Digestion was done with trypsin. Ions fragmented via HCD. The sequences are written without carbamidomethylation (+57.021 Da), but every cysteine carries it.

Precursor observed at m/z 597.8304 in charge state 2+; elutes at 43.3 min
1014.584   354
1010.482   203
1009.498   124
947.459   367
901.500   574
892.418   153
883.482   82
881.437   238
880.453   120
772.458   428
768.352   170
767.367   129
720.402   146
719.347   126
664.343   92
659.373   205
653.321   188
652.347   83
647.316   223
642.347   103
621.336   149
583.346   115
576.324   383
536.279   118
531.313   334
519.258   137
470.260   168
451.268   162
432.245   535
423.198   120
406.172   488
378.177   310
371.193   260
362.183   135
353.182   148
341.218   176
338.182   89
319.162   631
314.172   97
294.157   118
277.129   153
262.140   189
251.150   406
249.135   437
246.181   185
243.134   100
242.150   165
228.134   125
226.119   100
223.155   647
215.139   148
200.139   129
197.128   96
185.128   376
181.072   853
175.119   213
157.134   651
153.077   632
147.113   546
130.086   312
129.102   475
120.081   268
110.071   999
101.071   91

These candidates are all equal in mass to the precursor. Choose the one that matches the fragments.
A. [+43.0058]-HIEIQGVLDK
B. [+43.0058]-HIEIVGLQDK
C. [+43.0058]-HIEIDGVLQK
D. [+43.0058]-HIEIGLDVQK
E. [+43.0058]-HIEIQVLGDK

(E)
Series b and y, matched ions: 12 for A, 10 for B, 9 for C, 9 for D and 14 for E.

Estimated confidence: 0.99
Peak labels: 110.071 immonium H; 181.072 b1; 153.077 a1; 319.162 y3; 901.500 y8; 147.113 y1; 432.245 y4; 129.102 y1-H2O; 772.458 y7; 1014.584 y9; 531.313 y5; 130.086 y1-NH3; 371.193 internal-EIQ; 647.316 b5-NH3; 659.373 y6; 262.140 y2; 341.218 internal-IQV; 470.260 internal-EIQV; 242.150 internal-IQ; 353.182 internal-EIQ-H2O; 215.139 internal-IE-CO; 200.139 internal-QV-CO; 228.134 internal-QV; 423.198 b3; 294.157 b2; 536.279 b4; 642.347 y6-NH3; 243.134 internal-IE; 664.343 b5; 101.071 immonium Q; 883.482 y8-H2O